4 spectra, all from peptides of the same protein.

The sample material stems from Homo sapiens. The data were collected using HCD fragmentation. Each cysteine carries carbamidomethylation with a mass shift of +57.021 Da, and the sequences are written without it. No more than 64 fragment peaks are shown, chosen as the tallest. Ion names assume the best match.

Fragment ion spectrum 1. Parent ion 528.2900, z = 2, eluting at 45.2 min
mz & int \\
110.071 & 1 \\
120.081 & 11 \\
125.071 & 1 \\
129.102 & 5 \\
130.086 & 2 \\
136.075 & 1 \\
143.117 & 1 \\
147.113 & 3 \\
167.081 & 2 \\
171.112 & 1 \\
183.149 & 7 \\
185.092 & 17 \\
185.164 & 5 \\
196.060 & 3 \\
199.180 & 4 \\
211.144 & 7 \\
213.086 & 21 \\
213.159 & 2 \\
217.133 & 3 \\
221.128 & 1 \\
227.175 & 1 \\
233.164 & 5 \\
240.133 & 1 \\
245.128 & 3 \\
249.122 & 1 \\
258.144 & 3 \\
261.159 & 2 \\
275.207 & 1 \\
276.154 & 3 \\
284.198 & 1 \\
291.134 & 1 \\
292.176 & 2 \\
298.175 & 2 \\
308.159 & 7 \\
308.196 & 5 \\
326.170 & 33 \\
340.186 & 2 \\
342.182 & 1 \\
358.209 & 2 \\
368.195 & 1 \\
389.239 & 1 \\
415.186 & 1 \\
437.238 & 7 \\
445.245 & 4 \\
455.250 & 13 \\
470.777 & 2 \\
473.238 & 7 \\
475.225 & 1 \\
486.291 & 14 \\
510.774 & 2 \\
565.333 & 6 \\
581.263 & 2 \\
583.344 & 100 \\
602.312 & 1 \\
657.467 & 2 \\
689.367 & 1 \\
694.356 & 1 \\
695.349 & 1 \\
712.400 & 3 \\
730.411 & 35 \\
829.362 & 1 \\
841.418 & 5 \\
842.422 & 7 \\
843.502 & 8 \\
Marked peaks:
imm F: 120.081
y1-H2O: 129.102
y1-NH3: 130.086
y1: 147.113
internal-PL-CO: 183.149
a2: 185.092
internal-PL: 211.144
b2: 213.086
internal-FP-CO: 217.133
internal-LF-CO: 233.164
internal-FP: 245.128
y2-H2O: 258.144
internal-LF: 261.159
y2: 276.154
y5++: 292.176
a3: 298.175
b3-H2O: 308.159
internal-PPI: 308.196
b3: 326.170
internal-PIE: 340.186
internal-FPP: 342.182
internal-PLF: 358.209
y3: 389.239
internal-PPIE: 437.238
a4: 445.245
y8++: 470.777
b4: 473.238
y4: 486.291
y5-H2O: 565.333
y5: 583.344
y6-H2O: 712.400
y6: 730.411
y7: 843.502
Rank 1: DPLFPPIEK (prob. 99%)

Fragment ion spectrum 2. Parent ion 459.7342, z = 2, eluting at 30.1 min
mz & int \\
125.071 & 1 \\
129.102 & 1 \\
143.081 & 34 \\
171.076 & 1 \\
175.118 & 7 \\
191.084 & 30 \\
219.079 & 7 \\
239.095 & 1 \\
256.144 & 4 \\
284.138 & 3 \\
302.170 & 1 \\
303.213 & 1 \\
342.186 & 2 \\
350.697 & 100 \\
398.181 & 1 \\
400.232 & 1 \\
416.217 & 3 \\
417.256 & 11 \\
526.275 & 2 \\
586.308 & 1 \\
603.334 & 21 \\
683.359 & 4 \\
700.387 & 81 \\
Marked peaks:
y1: 175.118
a2: 191.084
b2: 219.079
internal-PW-CO: 256.144
internal-PW: 284.138
y4++: 302.170
y2: 303.213
y5-NH3++: 342.186
y5++: 350.697
internal-PWN: 398.181
y3-NH3: 400.232
y6++: 416.217
y3: 417.256
internal-PWNK: 526.275
y4-NH3: 586.308
y4: 603.334
y5-NH3: 683.359
y5: 700.387
Rank 1: SMPWNKR (prob. 99%)

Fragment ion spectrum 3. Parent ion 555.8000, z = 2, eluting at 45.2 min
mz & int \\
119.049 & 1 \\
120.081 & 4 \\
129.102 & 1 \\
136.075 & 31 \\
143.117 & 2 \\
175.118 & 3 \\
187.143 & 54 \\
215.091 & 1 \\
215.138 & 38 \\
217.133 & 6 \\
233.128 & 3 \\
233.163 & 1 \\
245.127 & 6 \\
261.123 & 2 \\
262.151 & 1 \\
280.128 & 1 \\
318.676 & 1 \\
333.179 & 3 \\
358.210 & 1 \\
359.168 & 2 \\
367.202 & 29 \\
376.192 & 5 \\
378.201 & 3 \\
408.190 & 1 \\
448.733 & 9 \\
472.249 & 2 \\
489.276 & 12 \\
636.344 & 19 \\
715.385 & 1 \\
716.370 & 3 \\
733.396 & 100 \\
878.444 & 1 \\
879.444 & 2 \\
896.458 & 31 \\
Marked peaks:
imm F: 120.081
imm Y: 136.075
y1: 175.118
a2: 187.143
b2: 215.138
internal-PF-CO: 217.133
internal-YP-CO: 233.128
internal-PF: 245.127
internal-YP: 261.123
y2: 262.151
y5++: 318.676
internal-PFI: 358.210
y3-NH3: 359.168
y6++: 367.202
y3: 376.192
b3: 378.201
internal-YPF: 408.190
y7++: 448.733
y4-NH3: 472.249
y4: 489.276
y5: 636.344
y6-H2O: 715.385
y6-NH3: 716.370
y6: 733.396
y7-H2O: 878.444
y7: 896.458
Rank 1: TLYPFINSR (prob. 99%)

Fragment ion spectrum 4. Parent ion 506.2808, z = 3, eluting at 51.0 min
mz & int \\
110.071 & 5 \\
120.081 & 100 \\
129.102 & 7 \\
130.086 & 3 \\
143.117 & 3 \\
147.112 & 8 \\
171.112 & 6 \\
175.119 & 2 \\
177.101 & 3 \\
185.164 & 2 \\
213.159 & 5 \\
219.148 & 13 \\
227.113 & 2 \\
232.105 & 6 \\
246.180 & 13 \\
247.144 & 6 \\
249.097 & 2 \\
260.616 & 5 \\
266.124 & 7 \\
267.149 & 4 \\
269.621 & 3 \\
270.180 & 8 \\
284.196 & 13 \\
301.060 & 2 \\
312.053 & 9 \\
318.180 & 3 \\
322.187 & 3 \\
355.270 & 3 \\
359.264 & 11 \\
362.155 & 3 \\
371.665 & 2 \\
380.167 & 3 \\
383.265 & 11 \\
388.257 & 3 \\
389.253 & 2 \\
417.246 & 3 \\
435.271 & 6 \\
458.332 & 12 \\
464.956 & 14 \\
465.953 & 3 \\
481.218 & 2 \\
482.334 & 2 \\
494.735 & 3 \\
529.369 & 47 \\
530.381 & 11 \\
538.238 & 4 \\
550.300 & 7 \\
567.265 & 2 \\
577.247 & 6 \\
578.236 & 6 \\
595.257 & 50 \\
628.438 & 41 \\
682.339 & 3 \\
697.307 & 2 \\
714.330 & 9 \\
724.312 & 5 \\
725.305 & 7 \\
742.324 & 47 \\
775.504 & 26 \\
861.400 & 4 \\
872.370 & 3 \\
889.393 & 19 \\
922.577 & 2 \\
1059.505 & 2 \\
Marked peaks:
imm H: 110.071
imm F: 120.081
y1-H2O: 129.102
y1-NH3: 130.086
internal-VA-CO: 143.117
y1: 147.112
internal-VA: 171.112
internal-VL-CO: 185.164
internal-VL: 213.159
internal-FV-CO: 219.148
b4-H2O++: 232.105
y2: 246.180
internal-FV: 247.144
b2-NH3: 249.097
b5-H2O++: 260.616
b2: 266.124
b5++: 269.621
internal-VAV: 270.180
internal-AVL: 284.196
internal-FVA: 318.180
y3: 359.264
b3-H2O: 362.155
b7++: 371.665
b3: 380.167
internal-VAVL: 383.265
y7++: 388.257
internal-FVAV: 417.246
y4: 458.332
b4: 481.218
b9++: 494.735
y5: 529.369
b5: 538.238
a6: 567.265
b6-H2O: 577.247
b6-NH3: 578.236
b6: 595.257
y6: 628.438
a7: 714.330
b7-H2O: 724.312
b7-NH3: 725.305
b7: 742.324
y7: 775.504
a8: 861.400
b8-NH3: 872.370
b8: 889.393
y8: 922.577
b10: 1059.505
Rank 1: HQNTGGFFVAVLVK (prob. 99%)

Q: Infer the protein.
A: RNA cytosine C(5)-methyltransferase NSUN2 (NSUN2, Q08J23).

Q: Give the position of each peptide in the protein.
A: HQNTGGFFVAVLVK (416-429), SMPWNKR (432-438), DPLFPPIEK (527-535), TLYPFINSR (610-618).

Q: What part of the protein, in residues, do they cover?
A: That is 39 of 767 residues, so 5%.